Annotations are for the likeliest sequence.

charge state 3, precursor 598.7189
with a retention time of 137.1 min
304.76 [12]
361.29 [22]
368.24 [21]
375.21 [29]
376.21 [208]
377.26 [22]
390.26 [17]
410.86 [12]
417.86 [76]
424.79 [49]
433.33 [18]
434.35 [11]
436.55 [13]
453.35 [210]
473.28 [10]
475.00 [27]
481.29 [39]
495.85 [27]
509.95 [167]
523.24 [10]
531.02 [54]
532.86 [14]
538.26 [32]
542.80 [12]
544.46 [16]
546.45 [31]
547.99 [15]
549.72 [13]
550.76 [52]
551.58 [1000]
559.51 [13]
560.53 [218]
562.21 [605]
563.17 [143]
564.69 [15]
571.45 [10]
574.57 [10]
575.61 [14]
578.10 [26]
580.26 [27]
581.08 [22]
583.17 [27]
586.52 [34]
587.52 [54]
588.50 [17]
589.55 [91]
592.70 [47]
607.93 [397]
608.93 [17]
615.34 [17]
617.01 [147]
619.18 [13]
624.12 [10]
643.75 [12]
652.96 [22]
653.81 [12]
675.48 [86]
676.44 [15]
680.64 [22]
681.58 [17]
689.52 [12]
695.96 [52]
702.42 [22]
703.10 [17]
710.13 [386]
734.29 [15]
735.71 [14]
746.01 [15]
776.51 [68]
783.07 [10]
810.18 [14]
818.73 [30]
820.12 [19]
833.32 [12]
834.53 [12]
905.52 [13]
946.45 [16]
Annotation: 376.21: y1 +K(tmt); 562.21: y2 +W; 675.48: y3 +L; 776.51: y4 +T; 361.29: b4^2; 417.86: b5^2 +L; 453.35: b6^2 +A; 509.95: b7^2 +L; 560.53: b8^2 +T; 617.01: b9^2 +L; 710.13: b10^2 +W; 551.58: b8-18^2; 607.93: b9-18^2; 580.26: a3; 377.26: y1+i; 563.17: y2+i; 676.44: y3+i
Peptide candidates:
  (tmt)-LHQLLALTLWK(tmt) (very high)
Precursor mass error: +0.9 ppm; Explained intensity: 74%; Backbone bonds with an ion: 7 of 10; Protein: Golgi to ER traffic protein 4 homolog (GET4, Q7L5D6); Protein positions: 145-155; Taxon: Homo sapiens; Residues the ladder does not order: L1-L4

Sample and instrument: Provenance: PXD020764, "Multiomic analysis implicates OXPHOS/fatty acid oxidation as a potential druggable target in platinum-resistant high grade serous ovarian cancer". In terms of species, the sample is from Homo sapiens. Experimental condition: material: cells; health: high grade serous ovarian cancer; extract: acetyl-lysine peptide enrichment (acetylome); multiplexed conditions: cell line pairs (platinum-sensitive and resistant), carboplatin 8 h, 24 h or vehicle, plus bridge channel. Proteins were subjected to digestion with trypsin. The instrument in this experiment was Orbitrap Fusion; ions were fragmented by CID. The fragment scans are low resolution (about ±0.5 m/z).